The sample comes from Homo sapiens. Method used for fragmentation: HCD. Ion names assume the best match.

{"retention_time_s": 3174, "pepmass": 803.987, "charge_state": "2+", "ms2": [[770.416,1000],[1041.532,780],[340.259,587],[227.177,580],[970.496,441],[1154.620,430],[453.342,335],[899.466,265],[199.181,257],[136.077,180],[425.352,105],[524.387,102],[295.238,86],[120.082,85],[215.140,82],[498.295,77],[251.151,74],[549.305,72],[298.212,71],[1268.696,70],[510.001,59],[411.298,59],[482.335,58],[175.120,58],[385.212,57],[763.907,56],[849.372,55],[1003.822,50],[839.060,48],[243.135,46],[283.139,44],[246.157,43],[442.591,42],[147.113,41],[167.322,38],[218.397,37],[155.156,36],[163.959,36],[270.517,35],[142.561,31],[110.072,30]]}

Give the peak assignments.
175.120 is y1, 246.157 is y2, 770.416 is y7, 899.466 is y8, 970.496 is y9, 1041.532 is y10, 1154.620 is y11, 227.177 is b2, 340.259 is b3, 453.342 is b4, 199.181 is a2, 425.352 is a4, 215.140 is int(IE-28), 243.135 is int(IE), 283.139 is int(PGQ), 298.212 is int(LIA), 411.298 is int(LLIA)

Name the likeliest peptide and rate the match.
{"LILLIAAEPGQIEAR": "confident"}

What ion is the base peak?
The signal at m/z 770.416 corresponds to y7, namely the last 7 residues (PGQIEAR), charge 1+.

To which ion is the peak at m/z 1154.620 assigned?
That peak, m/z 1154.620, is y11: the last 11 residues (IAAEPGQIEAR), charge 1+.